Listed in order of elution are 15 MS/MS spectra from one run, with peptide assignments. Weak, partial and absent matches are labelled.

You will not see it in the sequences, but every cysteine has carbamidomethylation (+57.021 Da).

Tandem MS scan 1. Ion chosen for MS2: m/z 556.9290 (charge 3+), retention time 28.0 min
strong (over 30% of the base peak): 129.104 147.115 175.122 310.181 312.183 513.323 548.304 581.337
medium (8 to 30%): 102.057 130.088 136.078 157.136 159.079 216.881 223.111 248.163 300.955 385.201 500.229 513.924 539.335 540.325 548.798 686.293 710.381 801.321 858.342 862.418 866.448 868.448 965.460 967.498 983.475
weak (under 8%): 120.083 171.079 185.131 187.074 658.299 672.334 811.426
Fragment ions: 102.06 (Imm-E), 129.10 (y1-H2O), 130.09 (y1-NH3), 136.08 (b3²⁺), 147.12 (y1), 310.18 (y2), 385.20 (b4), 500.23 (b5), 581.34 (y5), 658.30 (a7), 686.29 (b7), 710.38 (y6), 801.32 (b8), 811.43 (y7), 858.34 (b9), 868.45 (y8), 965.46 (y9-H2O), 983.48 (y9)
Hits:
#1 GRGNN[Deamidated]GEDGTEGTIYK (0.95)
Intensity explained: 47%
Cleavages seen: 10 of 15
Protein: Lipid II isoglutaminyl synthase (glutamine-hydrolyzing) subunit GatD (gatD, A0A2X0RZ09)

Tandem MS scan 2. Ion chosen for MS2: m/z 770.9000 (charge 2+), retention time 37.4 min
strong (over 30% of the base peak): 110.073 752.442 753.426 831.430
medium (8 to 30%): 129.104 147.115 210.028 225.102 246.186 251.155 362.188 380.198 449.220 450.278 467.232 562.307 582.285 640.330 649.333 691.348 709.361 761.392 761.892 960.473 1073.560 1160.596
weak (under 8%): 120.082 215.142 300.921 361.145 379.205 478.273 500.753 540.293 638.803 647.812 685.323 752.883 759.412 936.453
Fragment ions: 110.07 (Imm-H), 129.10 (y1-H2O), 147.12 (y1), 215.14 (a2), 225.10 (internal-HS), 246.19 (y2), 251.16 (internal-IH), 362.19 (b3-H2O), 380.20 (b3), 449.22 (b4-H2O), 467.23 (b4), 500.75 (b9²⁺), 540.29 (y4), 562.31 (b5-H2O), 582.29 (b10²⁺), 638.80 (b11-H2O²⁺), 640.33 (y11-H2O²⁺), 647.81 (b11²⁺), 649.33 (y11²⁺), 685.32 (internal-PGHYMV), 691.35 (b6-H2O), 709.36 (b6), 761.39 (precursor-H2O²⁺), 761.89 (precursor-H2O²⁺ isotope), 831.43 (y7), 960.47 (y8), 1073.56 (y9), 1160.60 (y10)
Hits:
#1 EIHSLEPGHYMVK with an M+1 precursor (0.99)
Intensity explained: 63%
Cleavages seen: 9 of 12
Protein: asparagine synthase (glutamine-hydrolyzing) (asnB, A0A1D2LRT6)

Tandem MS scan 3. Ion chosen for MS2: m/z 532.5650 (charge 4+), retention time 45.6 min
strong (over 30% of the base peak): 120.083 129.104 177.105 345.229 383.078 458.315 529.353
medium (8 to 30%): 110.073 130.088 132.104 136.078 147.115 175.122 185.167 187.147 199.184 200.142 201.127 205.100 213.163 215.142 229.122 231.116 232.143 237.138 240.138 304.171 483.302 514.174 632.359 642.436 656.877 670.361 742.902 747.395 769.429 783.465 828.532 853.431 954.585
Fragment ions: 120.08 (Imm-F), 175.12 (y1), 177.11 (a2), 200.14 (internal-KA), 201.13 (internal-VE-CO), 205.10 (b2), 229.12 (internal-VE), 232.14 (y2), 304.17 (b3), 345.23 (y3), 458.32 (y4), 529.35 (y5), 642.44 (y6), 670.36 (b13-NH3²⁺), 742.90 (b14²⁺), 783.47 (y15²⁺), 954.59 (y9)
Hits:
#1 GFVEKPSVEKAPSQLAILGR with an M+1 precursor (0.99)
Intensity explained: 53%
Cleavages seen: 10 of 19
Protein: UTP--glucose-1-phosphate uridylyltransferase (galU, A0A1D2LPG8)

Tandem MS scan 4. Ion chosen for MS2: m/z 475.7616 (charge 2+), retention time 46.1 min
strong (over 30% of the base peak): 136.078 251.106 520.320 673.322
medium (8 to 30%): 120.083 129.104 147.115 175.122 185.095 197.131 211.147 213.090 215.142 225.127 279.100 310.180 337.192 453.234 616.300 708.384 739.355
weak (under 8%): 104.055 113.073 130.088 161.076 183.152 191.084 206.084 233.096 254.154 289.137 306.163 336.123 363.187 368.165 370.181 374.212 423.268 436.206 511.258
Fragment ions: 104.06 (Imm-M), 129.10 (y1-H2O), 130.09 (y1-NH3), 136.08 (Imm-Y), 147.12 (y1), 215.14 (a2), 225.13 (b2-H2O), 310.18 (y2), 374.21 (internal-PLY), 423.27 (y3), 520.32 (y4), 708.38 (y6)
Hits:
#1 ELGMPLYK (0.99)
Intensity explained: 35%
Cleavages seen: 5 of 7
Protein: Enolase (eno, A0A1D2K5L8)

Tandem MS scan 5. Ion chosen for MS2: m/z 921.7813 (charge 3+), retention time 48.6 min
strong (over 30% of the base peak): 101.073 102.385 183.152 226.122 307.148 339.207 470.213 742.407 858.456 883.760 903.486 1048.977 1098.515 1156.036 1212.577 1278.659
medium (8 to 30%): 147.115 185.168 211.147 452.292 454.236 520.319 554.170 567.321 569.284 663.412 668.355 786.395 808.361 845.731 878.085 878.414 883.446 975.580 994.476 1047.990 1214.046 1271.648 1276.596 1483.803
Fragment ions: 101.07 (Imm-Q), 147.12 (y1), 183.15 (a2), 211.15 (b2), 226.12 (internal-PQ), 307.15 (y2), 339.21 (b3), 452.29 (b4), 454.24 (internal-PQLD), 470.21 (y3), 567.32 (b5), 569.28 (y4), 668.36 (y5), 883.76 (y23³⁺), 994.48 (y8), 1047.99 (b19²⁺), 1048.98 (y18²⁺), 1098.52 (y19²⁺), 1156.04 (y20²⁺), 1212.58 (y21²⁺), 1276.60 (y22²⁺)
Hits:
#1 LPQLDVSEDDRLDTGNPNDVVYCK with an M+1 precursor (0.90)
Intensity explained: 63%
Cleavages seen: 12 of 23
Protein: Ethanolamine utilization protein EutQ (eutQ, A0A1D2KQP0)

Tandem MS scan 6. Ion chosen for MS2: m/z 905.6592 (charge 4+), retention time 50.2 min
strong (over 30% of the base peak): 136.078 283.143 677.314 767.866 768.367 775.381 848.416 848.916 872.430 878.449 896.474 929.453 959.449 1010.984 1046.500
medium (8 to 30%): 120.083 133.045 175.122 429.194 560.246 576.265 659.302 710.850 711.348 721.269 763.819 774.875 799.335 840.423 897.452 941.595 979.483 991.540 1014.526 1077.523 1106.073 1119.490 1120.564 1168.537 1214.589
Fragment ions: 120.08 (Imm-F), 133.05 (Imm-C(cam)), 136.08 (Imm-Y), 175.12 (y1), 283.14 (internal-PGQ), 429.19 (b4), 560.25 (b10²⁺), 576.27 (b5), 659.30 (b6-H2O), 677.31 (b6), 721.27 (internal-PGQCYD), 763.82 (b13²⁺), 799.34 (b14²⁺), 840.42 (y15-CH4SO²⁺), 872.43 (y15²⁺), 897.45 (y16-CH4SO²⁺), 929.45 (y16²⁺), 959.45 (b9), 1010.98 (y17²⁺), 1046.50 (y18²⁺), 1077.52 (y8), 1119.49 (b10), 1168.54 (y20²⁺), 1214.59 (y9)
Hits:
#1 GSFHFTPGQCYDEAYNGNTSGIHWDM[Oxidation]VNIQR with an M+2 precursor (0.80)
#2 GSFHFTPGQCYDEAYNGNTSGIHW[Oxidation]DMVNIQR with an M+2 precursor (0.10)
These differ only in where the modification sits.
Protein: Aminopeptidase (BTBSAS_200005, A0A1D2L015)

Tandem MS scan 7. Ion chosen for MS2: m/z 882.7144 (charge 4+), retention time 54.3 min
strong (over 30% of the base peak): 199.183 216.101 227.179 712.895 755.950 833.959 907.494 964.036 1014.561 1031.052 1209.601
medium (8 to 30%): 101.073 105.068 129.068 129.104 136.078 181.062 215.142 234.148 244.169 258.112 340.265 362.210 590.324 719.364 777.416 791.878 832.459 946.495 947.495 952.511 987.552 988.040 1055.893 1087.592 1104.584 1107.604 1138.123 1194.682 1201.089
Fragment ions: 101.07 (Imm-Q), 216.10 (b2), 362.21 (internal-TLF), 712.90 (y12²⁺), 777.42 (y13²⁺), 791.88 (b16-H2O²⁺), 833.96 (y14²⁺), 907.49 (y15²⁺), 964.04 (y16²⁺), 1014.56 (y17²⁺), 1104.58 (y30³⁺)
Hits:
#1 SQFGGIVHDQSASGQTLFIEPQAVVELNNERR with an M+1 precursor (0.55)

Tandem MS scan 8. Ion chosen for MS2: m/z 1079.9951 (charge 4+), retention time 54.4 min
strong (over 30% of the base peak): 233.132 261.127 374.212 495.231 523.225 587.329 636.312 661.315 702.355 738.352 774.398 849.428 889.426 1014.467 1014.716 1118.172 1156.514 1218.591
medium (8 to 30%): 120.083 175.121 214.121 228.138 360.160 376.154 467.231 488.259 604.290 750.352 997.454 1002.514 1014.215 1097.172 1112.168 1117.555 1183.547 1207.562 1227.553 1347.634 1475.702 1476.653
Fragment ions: 120.08 (Imm-F), 175.12 (y1), 214.12 (internal-NV), 228.14 (internal-IN), 233.13 (internal-PY-CO), 261.13 (internal-PY), 360.16 (b3), 374.21 (internal-PYI), 376.15 (internal-DPY), 467.23 (y3), 488.26 (internal-PYIN), 495.23 (a4), 523.23 (b4), 587.33 (internal-PYINV), 604.29 (y4), 636.31 (b5), 661.32 (y5), 702.36 (internal-PYINVD), 738.35 (y13²⁺), 750.35 (b6), 774.40 (y6), 849.43 (b7), 889.43 (y7), 1002.51 (y8), 1014.22 (y36⁴⁺), 1014.47 (y36⁴⁺ isotope), 1014.72 (y36⁴⁺ 2nd isotope), 1118.17 (y30³⁺), 1156.51 (y31³⁺), 1218.59 (y10), 1227.55 (y33³⁺), 1347.63 (y11), 1475.70 (y13), 1476.65 (b27-NH3²⁺)
Hits:
#1 FDPYINVDPGTM[Oxidation]SPYQHGEVFVTDDGAETDLDLGHYER with an M+1 precursor (0.65)
#2 FDPYINVDPGTM[Oxidation]SPYQ[Deamidated]HGEVFVTDDGAETDLDLGHYER (0.10)
Either deamidation, or the instrument picked a heavier isotope.

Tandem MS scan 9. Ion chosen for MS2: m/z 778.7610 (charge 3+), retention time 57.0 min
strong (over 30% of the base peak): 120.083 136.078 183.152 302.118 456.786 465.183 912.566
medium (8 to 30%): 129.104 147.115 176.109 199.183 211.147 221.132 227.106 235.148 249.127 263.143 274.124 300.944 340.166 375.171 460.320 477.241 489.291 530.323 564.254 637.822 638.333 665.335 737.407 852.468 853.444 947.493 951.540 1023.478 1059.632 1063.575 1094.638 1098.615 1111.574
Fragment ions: 120.08 (Imm-F), 129.10 (y1-H2O), 136.08 (Imm-Y), 147.12 (y1), 221.13 (a2), 249.13 (b2), 340.17 (internal-PNQ), 375.17 (internal-PYN), 456.79 (y8²⁺), 460.32 (y4), 489.29 (internal-FNKV), 530.32 (y9²⁺), 637.82 (b10²⁺), 638.33 (b5), 737.41 (b6), 912.57 (y8), 1059.63 (y9), 1111.57 (b9)
Hits:
#1 FTFNKVPYNYFPNQITVLK with an M+1 precursor (0.90)
Intensity explained: 51%
Cleavages seen: 8 of 18
Protein: Amino acid ABC transporter substrate-binding protein (tcyK, A0A1D2LNT2)

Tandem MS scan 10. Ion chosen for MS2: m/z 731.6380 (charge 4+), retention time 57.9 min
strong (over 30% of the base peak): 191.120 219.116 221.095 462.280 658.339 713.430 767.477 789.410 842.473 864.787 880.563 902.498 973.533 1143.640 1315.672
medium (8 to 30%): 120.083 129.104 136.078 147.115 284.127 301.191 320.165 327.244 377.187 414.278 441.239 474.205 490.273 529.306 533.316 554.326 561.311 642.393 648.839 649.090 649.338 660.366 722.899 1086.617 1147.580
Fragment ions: no assignments
Hits: unidentified

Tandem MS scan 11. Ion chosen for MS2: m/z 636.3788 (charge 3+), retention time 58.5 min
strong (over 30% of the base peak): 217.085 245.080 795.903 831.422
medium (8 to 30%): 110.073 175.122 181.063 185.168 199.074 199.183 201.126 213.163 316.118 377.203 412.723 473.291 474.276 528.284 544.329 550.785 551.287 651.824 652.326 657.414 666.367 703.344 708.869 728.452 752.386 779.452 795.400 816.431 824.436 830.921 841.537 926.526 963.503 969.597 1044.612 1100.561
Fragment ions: 175.12 (y1), 377.20 (b6²⁺), 412.72 (b7²⁺), 473.29 (y4), 528.28 (b4), 544.33 (y5), 657.41 (y6), 728.45 (y7), 824.44 (b7), 841.54 (y8), 969.60 (y9)
Hits:
#1 REELPQAIQLALAINAR with an M+1 precursor (0.99)
Intensity explained: 20%
Cleavages seen: 10 of 16
Protein: NADPH:quinone reductase (CNY62_03590, A0A1D2KBN5)

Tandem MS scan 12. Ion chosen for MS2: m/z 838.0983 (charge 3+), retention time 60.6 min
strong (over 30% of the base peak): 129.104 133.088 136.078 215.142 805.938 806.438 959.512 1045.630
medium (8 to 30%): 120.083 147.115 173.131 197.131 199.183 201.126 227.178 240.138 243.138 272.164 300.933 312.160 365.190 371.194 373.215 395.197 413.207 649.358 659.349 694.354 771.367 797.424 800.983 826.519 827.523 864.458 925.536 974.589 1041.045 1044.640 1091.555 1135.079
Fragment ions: 129.10 (y1-H2O), 136.08 (Imm-Y), 147.12 (y1), 215.14 (a2), 243.14 (b2), 312.16 (b3-H2O), 365.19 (y3), 413.21 (b4-H2O), 694.35 (y6), 864.46 (y8), 959.51 (y18²⁺), 1041.05 (y19²⁺), 1091.56 (y20²⁺), 1135.08 (y21²⁺)
Hits:
#1 ELSTYGADPTIKELEAVETVMSK with an M+1 precursor (0.90)
Intensity explained: 35%
Cleavages seen: 8 of 22

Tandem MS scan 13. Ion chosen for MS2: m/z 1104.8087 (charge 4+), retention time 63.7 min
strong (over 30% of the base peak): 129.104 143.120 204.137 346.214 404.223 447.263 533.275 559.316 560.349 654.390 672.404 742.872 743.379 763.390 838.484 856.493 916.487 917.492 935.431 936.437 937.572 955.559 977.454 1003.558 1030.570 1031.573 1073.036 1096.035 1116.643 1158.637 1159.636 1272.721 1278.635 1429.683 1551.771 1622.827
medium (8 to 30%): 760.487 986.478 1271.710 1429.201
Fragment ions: 129.10 (y1-H2O), 143.12 (a2), 346.21 (y3), 447.26 (y4), 560.35 (y5), 1003.56 (y9), 1116.64 (y10)
Hits:
#1 AVDSVEEN[Deamidated]NLFQIHEHPNPACLVGANIEEALNESLITAQK with an M+1 precursor (0.15)
#2 AVDSVEENNLFQIHEHPNPACLVGAN[Deamidated]IEEALNESLITAQK with an M+1 precursor (0.15)
#3 AVDSVEENNLFQIHEHPN[Deamidated]PACLVGANIEEALNESLITAQK with an M+1 precursor (0.15)
#4 AVDSVEENN[Deamidated]LFQIHEHPNPACLVGANIEEALNESLITAQK with an M+1 precursor (0.10)

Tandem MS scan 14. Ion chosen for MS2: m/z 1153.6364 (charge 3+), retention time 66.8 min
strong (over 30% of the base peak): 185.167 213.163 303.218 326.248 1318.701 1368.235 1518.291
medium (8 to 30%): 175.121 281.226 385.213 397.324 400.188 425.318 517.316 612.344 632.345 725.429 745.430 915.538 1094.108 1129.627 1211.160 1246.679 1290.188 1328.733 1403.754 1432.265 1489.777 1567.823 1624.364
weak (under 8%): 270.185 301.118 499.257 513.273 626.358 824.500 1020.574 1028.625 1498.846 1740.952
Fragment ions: 175.12 (y1), 185.17 (a2), 213.16 (b2), 385.21 (internal-AALE), 1211.16 (b22²⁺), 1246.68 (b23²⁺), 1290.19 (b24²⁺), 1567.82 (y14)
Hits:
#1 VIQNYNLMGVAKAALESSVRYLASEYGPTGVR with an M+2 precursor (0.60)

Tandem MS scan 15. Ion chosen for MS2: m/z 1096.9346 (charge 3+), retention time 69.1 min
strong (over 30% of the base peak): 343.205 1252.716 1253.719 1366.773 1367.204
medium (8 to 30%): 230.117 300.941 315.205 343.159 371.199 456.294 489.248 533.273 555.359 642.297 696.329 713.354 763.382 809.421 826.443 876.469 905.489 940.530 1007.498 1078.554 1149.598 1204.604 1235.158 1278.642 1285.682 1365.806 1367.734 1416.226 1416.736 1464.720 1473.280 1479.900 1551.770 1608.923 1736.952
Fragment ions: 230.12 (b3), 315.21 (a4), 343.21 (b4), 555.36 (b6), 905.49 (y7), 1235.16 (y22²⁺), 1285.68 (y23²⁺), 1367.20 (y24²⁺), 1416.74 (y25²⁺), 1473.28 (y26²⁺)
Hits:
#1 TGALIVYTSADSVLQ[Deamidated]IAAHEEVIPLDELYR with an M+1 precursor (0.60)

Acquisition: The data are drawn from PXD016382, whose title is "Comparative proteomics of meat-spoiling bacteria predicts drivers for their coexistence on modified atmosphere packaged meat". Sample details: material: bacterial cells; medium: meat simulation medium; time: exponential growth phase. The proteins had been digested by trypsin. Instrument: Q Exactive HF-X (fragmentation by HCD).